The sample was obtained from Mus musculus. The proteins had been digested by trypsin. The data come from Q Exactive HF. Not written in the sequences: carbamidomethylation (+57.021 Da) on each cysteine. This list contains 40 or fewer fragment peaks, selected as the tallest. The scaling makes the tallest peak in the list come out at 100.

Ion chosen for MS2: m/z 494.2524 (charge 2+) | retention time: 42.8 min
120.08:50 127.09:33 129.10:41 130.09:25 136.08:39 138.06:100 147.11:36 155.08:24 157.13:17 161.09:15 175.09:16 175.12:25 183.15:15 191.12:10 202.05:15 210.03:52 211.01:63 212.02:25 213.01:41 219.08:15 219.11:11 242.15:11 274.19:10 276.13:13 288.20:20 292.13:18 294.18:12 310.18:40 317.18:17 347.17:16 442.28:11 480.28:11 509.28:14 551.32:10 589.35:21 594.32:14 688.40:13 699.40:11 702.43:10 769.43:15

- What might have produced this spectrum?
  AM(ox)AFAGIYK, 0.99

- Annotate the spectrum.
  - imm F, 120.08
- y1-H2O, 129.10
- y1-NH3, 130.09
- imm Y, 136.08
- y1, 147.11
- b2-CH4SO, 155.08
- b2, 219.08
- internal-AGI, 242.15
- internal-FAG, 276.13
- y2, 310.18
- internal-AFAG, 347.17
- y4, 480.28
- y5, 551.32
- y7, 769.43

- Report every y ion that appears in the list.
  y1, y2, y4, y5 and y7.